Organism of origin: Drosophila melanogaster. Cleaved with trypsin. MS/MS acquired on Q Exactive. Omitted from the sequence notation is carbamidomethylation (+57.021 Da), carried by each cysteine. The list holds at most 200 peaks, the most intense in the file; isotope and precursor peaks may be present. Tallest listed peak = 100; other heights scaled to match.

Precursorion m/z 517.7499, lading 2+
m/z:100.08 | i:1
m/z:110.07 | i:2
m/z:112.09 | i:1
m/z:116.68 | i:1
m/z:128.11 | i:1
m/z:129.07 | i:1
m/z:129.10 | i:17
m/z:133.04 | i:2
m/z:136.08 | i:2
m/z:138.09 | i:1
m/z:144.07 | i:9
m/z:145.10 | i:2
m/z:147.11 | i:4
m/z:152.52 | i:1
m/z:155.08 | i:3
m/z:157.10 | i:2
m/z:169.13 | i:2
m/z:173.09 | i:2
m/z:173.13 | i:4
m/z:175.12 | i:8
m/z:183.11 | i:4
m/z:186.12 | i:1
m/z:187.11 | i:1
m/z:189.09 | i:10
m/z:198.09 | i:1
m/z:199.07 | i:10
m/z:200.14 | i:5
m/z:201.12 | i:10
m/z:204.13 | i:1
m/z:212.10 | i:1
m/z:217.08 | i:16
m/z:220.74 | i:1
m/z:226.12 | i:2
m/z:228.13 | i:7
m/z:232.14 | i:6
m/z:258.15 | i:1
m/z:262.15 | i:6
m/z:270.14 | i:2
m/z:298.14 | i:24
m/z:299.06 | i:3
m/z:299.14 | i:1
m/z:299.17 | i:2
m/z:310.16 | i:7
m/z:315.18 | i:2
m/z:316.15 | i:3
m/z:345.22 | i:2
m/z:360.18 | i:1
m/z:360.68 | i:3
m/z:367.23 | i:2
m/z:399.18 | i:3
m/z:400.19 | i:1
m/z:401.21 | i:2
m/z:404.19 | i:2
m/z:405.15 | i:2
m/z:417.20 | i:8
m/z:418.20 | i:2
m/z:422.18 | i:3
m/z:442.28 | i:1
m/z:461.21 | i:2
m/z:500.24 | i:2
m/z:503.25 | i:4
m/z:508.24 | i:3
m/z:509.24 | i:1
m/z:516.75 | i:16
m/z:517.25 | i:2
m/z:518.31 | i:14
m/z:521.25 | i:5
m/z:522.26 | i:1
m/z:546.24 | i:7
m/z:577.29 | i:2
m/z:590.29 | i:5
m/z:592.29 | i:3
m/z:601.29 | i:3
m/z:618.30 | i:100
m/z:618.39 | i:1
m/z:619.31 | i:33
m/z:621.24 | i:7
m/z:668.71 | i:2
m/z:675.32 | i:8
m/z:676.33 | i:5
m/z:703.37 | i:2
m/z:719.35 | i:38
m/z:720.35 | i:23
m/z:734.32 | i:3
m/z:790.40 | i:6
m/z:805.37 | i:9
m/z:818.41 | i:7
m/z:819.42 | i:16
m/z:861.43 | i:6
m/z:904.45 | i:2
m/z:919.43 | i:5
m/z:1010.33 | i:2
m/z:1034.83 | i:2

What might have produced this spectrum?
1. DTVTPVCSR | high, 99%

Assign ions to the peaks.
- immonium R-NH3, 112.09
- immonium C(cam), 133.04
- internal TV-CO, 173.13
- y1+, 175.12
- internal TV-H2O, 183.11
- a2+, 189.09
- b2-H2O+, 199.07
- internal TV, 201.12
- b2+, 217.08
- y2+, 262.15
- b3-H2O+, 298.14
- b3-H2O+ isotope, 299.14
- b3+, 316.15
- y6++, 360.18
- b4-H2O+, 399.18
- y3-NH3+, 405.15
- b4+, 417.20
- b4+ isotope, 418.20
- y3+, 422.18
- y4+, 521.25
- y5+, 618.30
- y5+ isotope, 619.31
- y6+, 719.35
- y6+ isotope, 720.35
- y7+, 818.41

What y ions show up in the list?
y1, y2, y3, y4, y5, y6 and y7.

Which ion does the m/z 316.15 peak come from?
You are looking at b3+ at m/z 316.15, which corresponds to the first 3 residues (DTV), charge 1+.